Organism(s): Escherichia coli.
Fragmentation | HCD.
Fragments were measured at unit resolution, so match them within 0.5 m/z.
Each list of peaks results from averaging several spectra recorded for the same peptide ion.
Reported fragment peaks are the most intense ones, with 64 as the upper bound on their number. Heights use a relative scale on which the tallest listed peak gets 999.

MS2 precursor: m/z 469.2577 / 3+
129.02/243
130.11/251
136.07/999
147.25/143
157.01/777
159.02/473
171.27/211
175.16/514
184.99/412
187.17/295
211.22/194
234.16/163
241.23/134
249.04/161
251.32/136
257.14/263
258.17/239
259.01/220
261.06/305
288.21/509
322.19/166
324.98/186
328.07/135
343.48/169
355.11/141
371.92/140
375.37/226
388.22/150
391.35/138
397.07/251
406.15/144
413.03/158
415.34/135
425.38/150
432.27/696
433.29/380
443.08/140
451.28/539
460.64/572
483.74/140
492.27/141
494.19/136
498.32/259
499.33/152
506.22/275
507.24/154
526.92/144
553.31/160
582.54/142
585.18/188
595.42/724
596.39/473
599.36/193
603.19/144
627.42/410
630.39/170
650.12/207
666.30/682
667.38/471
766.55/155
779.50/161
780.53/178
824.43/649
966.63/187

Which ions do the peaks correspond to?
Imm-Y (136.07); a2 or y1-H2O (157.01); Imm-W (159.02); y1 (175.16); b2 (184.99); y3 (375.37); b8++ (406.15); y4-NH3 (415.34); y4 (432.27); y8++ (483.74); y5 (595.42); b6 (627.42); y6 (666.30); y7 (779.50)

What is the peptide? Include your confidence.
ALAGQWLAYGVTR
Match confidence: 0.99
Other candidates: -